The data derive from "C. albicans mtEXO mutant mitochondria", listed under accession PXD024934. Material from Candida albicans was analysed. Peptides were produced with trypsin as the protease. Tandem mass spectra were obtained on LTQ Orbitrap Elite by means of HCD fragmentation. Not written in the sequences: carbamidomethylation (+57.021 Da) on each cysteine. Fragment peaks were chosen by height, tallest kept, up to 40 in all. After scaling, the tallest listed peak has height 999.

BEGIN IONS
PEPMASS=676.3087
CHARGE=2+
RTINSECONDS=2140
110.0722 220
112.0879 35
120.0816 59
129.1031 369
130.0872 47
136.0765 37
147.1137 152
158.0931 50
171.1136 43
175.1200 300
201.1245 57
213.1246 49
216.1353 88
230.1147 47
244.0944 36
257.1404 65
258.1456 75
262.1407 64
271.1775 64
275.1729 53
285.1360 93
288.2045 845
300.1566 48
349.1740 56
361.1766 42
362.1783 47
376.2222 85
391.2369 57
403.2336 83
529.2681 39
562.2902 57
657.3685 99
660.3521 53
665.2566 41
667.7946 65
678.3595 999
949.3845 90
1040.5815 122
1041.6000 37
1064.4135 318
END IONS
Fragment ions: y1+ +R = 175.12, y2+ +L = 288.20, y3+ +D = 403.23, b2+ +HF = 285.14, b7+ = 949.38, b8+ +D = 1064.41, y1-NH3+ = 158.09, y2-NH3+ = 271.18, a2+ = 257.14, p-NH3++ = 667.79, imm. H = 110.07, imm. R-NH3 = 112.09, imm. F = 120.08, imm. Y = 136.08
Ranking:
#1 HFDRDYDDLR (0.90)
Mods: none
Elemental formula: C58H82N18O20
Calculated monoisotopic mass: 1350.5953 Da
Mass error: +5.6 ppm
Matched intensity: 45%
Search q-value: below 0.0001
From protein: Phospholipid/glycerol acyltransferase domain-containing protein (CAALFM_C209070CA, A0A1D8PIC6)
Residues: 789-798
Species: Candida albicans
Stretches of unproven order: H1-F2, D3-D7